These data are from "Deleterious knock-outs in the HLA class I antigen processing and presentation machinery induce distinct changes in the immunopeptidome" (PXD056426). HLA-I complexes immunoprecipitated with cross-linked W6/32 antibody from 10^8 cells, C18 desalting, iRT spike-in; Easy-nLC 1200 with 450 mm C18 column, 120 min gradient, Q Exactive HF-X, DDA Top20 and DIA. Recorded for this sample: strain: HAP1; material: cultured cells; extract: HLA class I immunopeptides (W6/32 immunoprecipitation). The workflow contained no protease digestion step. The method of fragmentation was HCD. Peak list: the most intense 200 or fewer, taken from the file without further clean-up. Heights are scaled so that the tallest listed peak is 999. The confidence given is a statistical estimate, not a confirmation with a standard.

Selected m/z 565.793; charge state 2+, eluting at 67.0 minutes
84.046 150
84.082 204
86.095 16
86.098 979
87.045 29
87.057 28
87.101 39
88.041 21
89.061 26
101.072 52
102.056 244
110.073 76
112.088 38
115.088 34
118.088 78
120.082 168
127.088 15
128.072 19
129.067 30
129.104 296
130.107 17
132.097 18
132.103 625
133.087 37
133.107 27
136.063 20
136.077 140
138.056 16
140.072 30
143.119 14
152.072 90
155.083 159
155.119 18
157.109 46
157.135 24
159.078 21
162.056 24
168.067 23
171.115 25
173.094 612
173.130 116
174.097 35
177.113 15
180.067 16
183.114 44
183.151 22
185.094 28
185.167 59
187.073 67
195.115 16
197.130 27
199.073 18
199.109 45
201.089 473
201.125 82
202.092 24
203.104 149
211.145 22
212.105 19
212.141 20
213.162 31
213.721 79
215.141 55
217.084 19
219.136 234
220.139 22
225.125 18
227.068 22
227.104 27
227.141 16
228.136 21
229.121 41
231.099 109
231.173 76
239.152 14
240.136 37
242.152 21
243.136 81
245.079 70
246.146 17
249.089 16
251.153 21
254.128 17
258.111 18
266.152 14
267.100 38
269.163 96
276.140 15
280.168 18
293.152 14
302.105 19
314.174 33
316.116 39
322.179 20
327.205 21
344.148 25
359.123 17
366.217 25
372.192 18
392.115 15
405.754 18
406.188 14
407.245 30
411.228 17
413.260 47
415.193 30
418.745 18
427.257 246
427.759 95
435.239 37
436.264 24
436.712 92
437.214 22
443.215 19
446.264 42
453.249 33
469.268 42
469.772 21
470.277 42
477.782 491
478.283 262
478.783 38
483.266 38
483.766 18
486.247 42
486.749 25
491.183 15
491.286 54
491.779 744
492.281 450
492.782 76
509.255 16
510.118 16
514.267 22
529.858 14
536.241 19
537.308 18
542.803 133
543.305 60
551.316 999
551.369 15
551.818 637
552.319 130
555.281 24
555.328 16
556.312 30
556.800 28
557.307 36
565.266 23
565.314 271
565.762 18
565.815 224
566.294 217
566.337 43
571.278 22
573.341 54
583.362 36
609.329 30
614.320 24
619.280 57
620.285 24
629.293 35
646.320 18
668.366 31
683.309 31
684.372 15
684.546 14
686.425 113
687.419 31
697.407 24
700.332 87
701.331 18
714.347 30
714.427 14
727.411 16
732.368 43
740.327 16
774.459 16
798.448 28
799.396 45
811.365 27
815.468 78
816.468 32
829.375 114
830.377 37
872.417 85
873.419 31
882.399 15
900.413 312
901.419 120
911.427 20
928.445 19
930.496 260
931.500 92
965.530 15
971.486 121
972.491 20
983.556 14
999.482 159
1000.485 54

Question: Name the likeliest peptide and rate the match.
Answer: AEDELRDAVL (confidence 99%)

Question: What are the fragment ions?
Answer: 132.103 y1, 231.173 y2, 573.341 y5, 686.425 y6, 815.468 y7, 930.496 y8, 201.089 b2, 316.116 b3, 714.347 b6, 829.375 b7, 415.193 b7++, 900.413 b8, 999.482 b9, 213.162 y2-H2O, 555.328 y5-H2O, 556.312 y5-NH3, 798.448 y7-NH3, 811.365 b7-H2O, 406.188 b7-H2O++, 882.399 b8-H2O, 173.094 a2, 872.417 a8, 971.486 a9, 514.267 internal DELR, 84.046 imm. E-H2O, 86.098 imm. L/I, 88.041 imm. D, 102.056 imm. E, 112.088 imm. R-NH3, 87.101 imm. L/I M+1, 133.107 y1 M+1, 174.097 a2 M+1, 202.092 b2 M+1, 687.419 y6 M+1, 816.468 y7 M+1, 830.377 b7 M+1, 873.419 a8 M+1, 901.419 b8 M+1, 931.500 y8 M+1, 972.491 a9 M+1, 1000.485 b9 M+1